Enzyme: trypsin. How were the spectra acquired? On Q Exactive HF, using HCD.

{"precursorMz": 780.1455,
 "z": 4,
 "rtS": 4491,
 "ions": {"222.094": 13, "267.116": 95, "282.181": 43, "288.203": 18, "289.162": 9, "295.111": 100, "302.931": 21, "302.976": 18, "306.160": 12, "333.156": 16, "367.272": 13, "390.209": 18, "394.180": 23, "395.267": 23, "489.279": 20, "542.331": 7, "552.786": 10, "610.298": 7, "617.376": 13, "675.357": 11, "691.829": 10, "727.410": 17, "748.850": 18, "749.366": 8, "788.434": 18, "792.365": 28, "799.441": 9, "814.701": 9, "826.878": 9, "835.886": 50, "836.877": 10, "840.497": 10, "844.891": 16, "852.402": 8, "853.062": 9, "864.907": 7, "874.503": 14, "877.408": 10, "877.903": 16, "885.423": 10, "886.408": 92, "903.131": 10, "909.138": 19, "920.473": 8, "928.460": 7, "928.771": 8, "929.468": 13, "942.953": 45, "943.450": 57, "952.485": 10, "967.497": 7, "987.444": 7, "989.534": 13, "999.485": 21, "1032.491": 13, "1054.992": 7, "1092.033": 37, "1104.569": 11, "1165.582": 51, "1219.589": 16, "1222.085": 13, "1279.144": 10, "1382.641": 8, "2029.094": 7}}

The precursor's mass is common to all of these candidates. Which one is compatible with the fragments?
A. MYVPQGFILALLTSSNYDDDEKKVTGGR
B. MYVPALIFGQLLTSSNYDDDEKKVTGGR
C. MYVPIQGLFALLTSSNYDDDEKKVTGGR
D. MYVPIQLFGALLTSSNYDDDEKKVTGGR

MYVPALIFGQLLTSSNYDDDEKKVTGGR (B). Compare the matched b and y ions: 20 for A, 25 for B, 20 for C and 20 for D.

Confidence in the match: 99%
Peak annotations: 289.162 [y3+], 390.209 [y4+], 489.279 [y5+], 617.376 [y6+], 874.503 [y8+], 989.534 [y9+], 1104.569 [y10+], 552.786 [y10++], 1219.589 [y11+], 610.298 [y11++], 1382.641 [y12+], 691.829 [y12++], 748.850 [y13++], 792.365 [y14++], 835.886 [y15++], 886.408 [y16++], 942.953 [y17++], 999.485 [y18++], 1092.033 [y20++], 1165.582 [y21++], 1222.085 [y22++], 295.111 [b2+], 394.180 [b3+], 675.357 [b6+], 788.434 [b7+], 826.878 [y15-H2O++], 877.408 [y16-H2O++], 877.903 [y16-NH3++], 1054.992 [y19-NH3++], 267.116 [a2+], 282.181 [int. PAL], 333.156 [int. FGQ], 395.267 [int. PALI], 542.331 [int. PALIF], 943.450 [y17++ 13C]